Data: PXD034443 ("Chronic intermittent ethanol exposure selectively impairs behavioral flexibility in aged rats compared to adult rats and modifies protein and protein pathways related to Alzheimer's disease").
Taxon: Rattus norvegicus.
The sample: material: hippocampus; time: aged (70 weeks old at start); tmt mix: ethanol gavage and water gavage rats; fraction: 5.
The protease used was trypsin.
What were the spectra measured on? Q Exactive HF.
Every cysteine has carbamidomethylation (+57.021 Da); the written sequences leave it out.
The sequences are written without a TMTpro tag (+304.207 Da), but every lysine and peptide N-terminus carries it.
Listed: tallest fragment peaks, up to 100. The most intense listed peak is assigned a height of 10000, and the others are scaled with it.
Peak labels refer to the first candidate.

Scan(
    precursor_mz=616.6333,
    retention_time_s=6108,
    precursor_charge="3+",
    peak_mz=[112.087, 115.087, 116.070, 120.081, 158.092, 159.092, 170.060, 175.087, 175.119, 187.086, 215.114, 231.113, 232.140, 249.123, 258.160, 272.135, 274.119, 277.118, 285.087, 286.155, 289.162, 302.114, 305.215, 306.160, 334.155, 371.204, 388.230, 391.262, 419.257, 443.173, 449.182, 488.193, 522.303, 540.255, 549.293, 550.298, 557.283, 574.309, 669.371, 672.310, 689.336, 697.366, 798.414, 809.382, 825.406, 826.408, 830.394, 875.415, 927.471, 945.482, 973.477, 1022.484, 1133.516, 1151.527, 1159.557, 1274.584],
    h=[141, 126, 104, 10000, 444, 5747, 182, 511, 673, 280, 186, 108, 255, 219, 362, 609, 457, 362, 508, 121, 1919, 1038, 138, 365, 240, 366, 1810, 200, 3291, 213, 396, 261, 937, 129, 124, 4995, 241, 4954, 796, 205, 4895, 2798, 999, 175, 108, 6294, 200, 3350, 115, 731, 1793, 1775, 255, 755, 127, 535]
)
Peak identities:
m/z 175.119: y(1) +R
m/z 232.140: y(2) +G
m/z 289.162: y(3) +G
m/z 388.230: y(4) +V
m/z 574.309: y(5) +W
m/z 689.336: y(6) +D
m/z 875.415: y(7) +W
m/z 1022.484: y(8) +F
m/z 1151.527: y(9) +E
m/z 419.257: b(1) +N
m/z 550.298: b(2) +M
m/z 697.366: b(3) +F
m/z 826.408: b(4) +E
m/z 973.477: b(5) +F
m/z 1159.557: b(6) +W
m/z 1274.584: b(7) +D
m/z 158.092: y(1)-NH3
m/z 215.114: y(2)-NH3
m/z 272.135: y(3)-NH3
m/z 371.204: y(4)-NH3
m/z 557.283: y(5)-NH3
m/z 672.310: y(6)-NH3
m/z 1133.516: y(9)-H2O
m/z 809.382: b(4)-NH3
m/z 391.262: a(1)
m/z 522.303: a(2)
m/z 669.371: a(3)
m/z 798.414: a(4)
m/z 945.482: a(5)
m/z 249.123: internal FE-CO
m/z 258.160: internal WV-CO
m/z 274.119: internal WD-CO
m/z 277.118: internal FE
m/z 286.155: internal WV
m/z 302.114: internal WD
m/z 306.160: internal FW-CO
m/z 334.155: internal FW
m/z 449.182: internal FWD
m/z 488.193: internal WDW
m/z 112.087: immonium R-NH3
m/z 120.081: immonium F
m/z 159.092: immonium W
m/z 305.215: intact tag
Putative peptide: NMFEFWDWVGGR [confident, 99%]
Mods: only the fixed ones
Elemental formula: C81[13C]7H119N19[15N]2O21S
Theoretical neutral mass: 1846.8786 Da
Mass error: -0.3 ppm
Share of listed intensity explained: 96%
Backbone bonds with an ion: 11 of 11
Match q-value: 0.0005
Species: Rattus norvegicus
Observed mass: 1846.878 Da